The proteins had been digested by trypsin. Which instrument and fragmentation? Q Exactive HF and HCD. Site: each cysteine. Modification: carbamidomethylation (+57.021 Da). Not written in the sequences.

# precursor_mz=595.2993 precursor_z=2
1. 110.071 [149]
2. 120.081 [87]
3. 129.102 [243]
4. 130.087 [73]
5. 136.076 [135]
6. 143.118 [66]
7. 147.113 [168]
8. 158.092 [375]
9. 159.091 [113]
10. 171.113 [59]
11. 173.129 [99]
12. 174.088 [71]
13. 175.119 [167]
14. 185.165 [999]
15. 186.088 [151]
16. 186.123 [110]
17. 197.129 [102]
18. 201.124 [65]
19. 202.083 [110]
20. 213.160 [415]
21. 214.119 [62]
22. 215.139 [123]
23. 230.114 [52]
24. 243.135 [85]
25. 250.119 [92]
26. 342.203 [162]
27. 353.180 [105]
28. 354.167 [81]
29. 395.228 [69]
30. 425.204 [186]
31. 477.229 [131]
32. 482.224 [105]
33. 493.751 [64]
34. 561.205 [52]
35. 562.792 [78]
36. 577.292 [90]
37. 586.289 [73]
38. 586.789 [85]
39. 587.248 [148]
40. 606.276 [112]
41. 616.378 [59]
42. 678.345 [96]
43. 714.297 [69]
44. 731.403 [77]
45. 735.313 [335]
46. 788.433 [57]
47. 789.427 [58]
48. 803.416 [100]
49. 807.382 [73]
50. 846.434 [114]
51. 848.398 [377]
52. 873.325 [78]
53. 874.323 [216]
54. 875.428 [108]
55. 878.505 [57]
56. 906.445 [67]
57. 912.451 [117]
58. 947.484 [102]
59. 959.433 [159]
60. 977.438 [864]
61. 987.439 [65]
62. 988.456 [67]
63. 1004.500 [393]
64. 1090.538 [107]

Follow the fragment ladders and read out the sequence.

The precursor m/z of 595.2993 at charge 2+ translates to a neutral mass of 1188.584 Da.

y ladder, starting at 19.018 for water plus a proton, read from the C-terminus:
y1 147.113: +128.095 = K
y? 477.229: +330.116 = a gap (residues unknown)
y? 606.276: +129.047 = E
y? 735.313: +129.037 = E
y? 848.398: +113.085 = L/I
y? 977.438: +129.040 = E
y? 1090.538: +113.100 = L/I
From the last y ion to the whole peptide (MH+): 99.05 = V

b ions, from the N-terminus, starting at a proton (1.007):
b2 213.160: +212.153 = a gap that may be L/I + V (this step gives no order)
b3 342.203: +129.043 = E

These steps get as far as VLELEE<330.116>K, leaving the gaps open. Read L as L or I.

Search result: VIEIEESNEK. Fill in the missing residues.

The gap of 330.116 is SNE, calculated 330.118.
The peptide's calculated mass is 1188.587 Da.

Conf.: firm
Peaks accounted for: y1-H2O at 129.102, y1-NH3 at 130.087, y1 at 147.113, internal-SN-CO at 174.088, a2 at 185.165, internal-SN at 202.083, b2 at 213.160, internal-IE-CO at 215.139, internal-IE at 243.135, b3 at 342.203, y4 at 477.229, parent-H2O 2+ at 586.289, parent-NH3 2+ at 586.789, y5 at 606.276, y6 at 735.313, y7 at 848.398, y8-H2O at 959.433, y8 at 977.438, y9 at 1090.538